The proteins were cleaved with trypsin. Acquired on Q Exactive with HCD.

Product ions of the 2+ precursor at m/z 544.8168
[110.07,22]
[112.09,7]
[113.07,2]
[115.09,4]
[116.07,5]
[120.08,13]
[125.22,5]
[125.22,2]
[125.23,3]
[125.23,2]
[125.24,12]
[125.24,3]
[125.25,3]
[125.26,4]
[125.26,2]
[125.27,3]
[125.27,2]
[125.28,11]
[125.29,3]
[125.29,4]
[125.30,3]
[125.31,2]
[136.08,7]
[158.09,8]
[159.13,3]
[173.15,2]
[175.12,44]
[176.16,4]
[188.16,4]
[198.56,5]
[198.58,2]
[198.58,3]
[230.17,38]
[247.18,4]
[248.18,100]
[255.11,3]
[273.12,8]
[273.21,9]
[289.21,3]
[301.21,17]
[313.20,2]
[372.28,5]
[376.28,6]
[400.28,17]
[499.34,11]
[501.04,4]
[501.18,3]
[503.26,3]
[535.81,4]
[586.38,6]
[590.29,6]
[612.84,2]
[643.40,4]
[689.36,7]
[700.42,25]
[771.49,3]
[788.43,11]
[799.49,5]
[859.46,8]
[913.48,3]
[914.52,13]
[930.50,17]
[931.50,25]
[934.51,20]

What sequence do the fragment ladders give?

Precursor (2+) at m/z 544.8168: neutral mass 1087.619 Da.

In the y series, reading runs from the C-terminus and begins at water plus a proton (19.018):
y1 175.12: +156.10 = R
y 503.26: +328.14 = a gap of unknown composition
y 590.29: +87.03 = S
y 689.36: +99.07 = V
y 788.43: +99.07 = V
End of the y ladder to MH+: 300.20 = A with the terminal +229.16

b series, read from the N-terminus, beginning at a proton (1.007):
b1 301.21: +300.20 = A with the terminal +229.16
b2 400.28: +99.07 = V
b3 499.34: +99.06 = V
b4 586.38: +87.04 = S
b5 643.40: +57.02 = G
b6 700.42: +57.02 = G
b7 799.49: +99.07 = V
b8 914.52: +115.03 = D
Subtracting water and the last b ion from MH+: 156.10 = R

Record: peptide [TMT6plex]-AVVSGGVDR, matched; mass 1087.619 Da, calculated.

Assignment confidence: confident, 99%
Identified fragments: 175.12: y1 +R | 503.26: y5 | 590.29: y6 +S | 689.36: y7 +V | 788.43: y8 +V | 301.21: b1 +[TMT6plex]-A | 400.28: b2 +V | 499.34: b3 +V | 586.38: b4 +S | 643.40: b5 +G | 700.42: b6 +G | 799.49: b7 +V | 914.52: b8 +D | 158.09: y1-NH3 | 273.12: y2-NH3 | 273.21: a1 | 372.28: a2 | 771.49: a7 | 535.81: p-H2O++ | 112.09: imm(R-NH3) | 230.17: tag ion